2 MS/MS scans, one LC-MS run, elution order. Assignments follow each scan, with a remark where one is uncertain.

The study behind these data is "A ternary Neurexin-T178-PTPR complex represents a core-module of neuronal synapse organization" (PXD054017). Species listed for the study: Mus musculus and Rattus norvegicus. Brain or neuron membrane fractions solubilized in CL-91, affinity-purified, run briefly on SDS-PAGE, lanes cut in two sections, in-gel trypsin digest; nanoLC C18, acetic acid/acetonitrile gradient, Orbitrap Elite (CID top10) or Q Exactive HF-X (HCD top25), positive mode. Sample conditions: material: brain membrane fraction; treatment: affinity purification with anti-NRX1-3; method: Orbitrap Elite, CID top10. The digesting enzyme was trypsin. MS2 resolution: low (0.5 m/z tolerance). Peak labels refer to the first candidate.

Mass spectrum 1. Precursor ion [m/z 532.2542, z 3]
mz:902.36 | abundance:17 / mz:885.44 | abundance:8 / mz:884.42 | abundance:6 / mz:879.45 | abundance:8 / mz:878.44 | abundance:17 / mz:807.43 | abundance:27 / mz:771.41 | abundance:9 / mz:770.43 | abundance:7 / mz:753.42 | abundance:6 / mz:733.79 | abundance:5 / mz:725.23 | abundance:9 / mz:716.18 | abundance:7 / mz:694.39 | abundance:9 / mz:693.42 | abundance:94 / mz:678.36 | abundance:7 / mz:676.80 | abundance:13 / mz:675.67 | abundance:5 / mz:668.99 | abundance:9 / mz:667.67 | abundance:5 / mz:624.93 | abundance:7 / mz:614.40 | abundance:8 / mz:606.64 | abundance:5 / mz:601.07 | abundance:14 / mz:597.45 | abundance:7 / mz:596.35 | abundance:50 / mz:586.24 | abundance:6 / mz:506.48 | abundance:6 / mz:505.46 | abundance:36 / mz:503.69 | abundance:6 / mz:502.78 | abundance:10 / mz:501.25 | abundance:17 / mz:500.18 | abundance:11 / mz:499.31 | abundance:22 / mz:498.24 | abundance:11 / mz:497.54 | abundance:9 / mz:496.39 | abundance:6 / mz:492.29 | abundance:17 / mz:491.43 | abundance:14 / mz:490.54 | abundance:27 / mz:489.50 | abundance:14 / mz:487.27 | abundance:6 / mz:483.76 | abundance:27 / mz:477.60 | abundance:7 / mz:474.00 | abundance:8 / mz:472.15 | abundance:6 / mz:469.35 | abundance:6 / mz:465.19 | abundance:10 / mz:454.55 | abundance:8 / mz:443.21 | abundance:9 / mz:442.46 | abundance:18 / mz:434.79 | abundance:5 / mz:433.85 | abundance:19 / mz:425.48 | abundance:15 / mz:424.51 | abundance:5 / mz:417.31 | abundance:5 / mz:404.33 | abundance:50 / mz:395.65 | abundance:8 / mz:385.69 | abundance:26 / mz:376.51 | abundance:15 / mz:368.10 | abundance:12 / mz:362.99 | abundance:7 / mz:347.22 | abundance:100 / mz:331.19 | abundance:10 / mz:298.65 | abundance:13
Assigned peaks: 298.65 y_6 2+; 331.19 y_3; 347.22 y_7 2+; 385.69 b_8-H2O 2+; 404.33 y_8 2+; 472.15 b_5; 499.31 y_5; 505.46 y_10 2+; 586.24 b_6; 596.35 y_6; 676.80 y_13 2+; 693.42 y_7; 694.39 y_7 iso1; 733.79 y_14 2+; 807.43 y_8; 902.36 b_9
Best hit: GANNN(deam)NTTNPPPAPSK, tentative, 45%; alternatively GANN(deam)NNTTNPPPAPSK, doubtful, 30%; alternatively GANNNN(deam)TTNPPPAPSK, doubtful, 15%; alternatively GAN(deam)NNNTTNPPPAPSK, doubtful, 10%
Same sequence; the site is what is uncertain.
Species: Mus musculus | Observed mass: 1593.741 Da

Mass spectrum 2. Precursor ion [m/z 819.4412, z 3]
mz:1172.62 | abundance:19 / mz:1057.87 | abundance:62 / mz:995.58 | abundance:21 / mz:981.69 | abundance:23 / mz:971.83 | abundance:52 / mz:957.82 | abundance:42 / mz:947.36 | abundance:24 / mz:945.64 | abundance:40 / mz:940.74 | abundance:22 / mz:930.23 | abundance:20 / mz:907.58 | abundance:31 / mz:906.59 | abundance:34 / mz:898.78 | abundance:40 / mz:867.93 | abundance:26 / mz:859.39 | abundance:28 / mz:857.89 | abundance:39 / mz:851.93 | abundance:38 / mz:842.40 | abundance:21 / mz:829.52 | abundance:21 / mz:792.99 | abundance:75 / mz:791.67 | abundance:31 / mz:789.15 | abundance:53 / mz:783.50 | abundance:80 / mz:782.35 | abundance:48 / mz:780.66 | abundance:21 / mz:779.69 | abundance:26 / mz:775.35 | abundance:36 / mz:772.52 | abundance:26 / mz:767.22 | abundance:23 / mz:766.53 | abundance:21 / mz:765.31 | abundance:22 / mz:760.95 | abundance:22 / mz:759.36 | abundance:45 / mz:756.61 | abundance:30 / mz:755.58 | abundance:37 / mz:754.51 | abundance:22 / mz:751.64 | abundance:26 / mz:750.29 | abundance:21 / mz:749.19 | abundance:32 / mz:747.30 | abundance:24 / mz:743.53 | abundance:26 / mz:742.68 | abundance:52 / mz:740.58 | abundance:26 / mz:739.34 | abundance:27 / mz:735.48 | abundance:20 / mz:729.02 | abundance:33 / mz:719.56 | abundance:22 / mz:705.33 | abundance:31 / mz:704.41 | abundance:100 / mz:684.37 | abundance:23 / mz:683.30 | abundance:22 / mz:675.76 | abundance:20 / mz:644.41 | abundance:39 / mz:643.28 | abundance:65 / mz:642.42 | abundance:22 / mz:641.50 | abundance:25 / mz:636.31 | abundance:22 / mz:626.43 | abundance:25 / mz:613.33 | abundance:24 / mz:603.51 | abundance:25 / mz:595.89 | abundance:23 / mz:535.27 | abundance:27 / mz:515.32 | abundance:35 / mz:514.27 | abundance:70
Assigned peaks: 514.27 y_5; 626.43 y_6-NH3; 643.28 y_6; 742.68 y_7; 743.53 y_7 iso1; 755.58 b_8; 851.93 y_17 2+; 857.89 b_18 2+; 957.82 y_19 2+; 1057.87 y_21 2+
Best hit: DGAVSLVINLGSGAFEAIVEPVNGK, doubtful, 30%; alternatively NGAVSLVINLGSGAFEALVEPVN(deam)GK, doubtful, 15%; alternatively another sequence or form, tentative, 55%
Observed mass: 2455.302 Da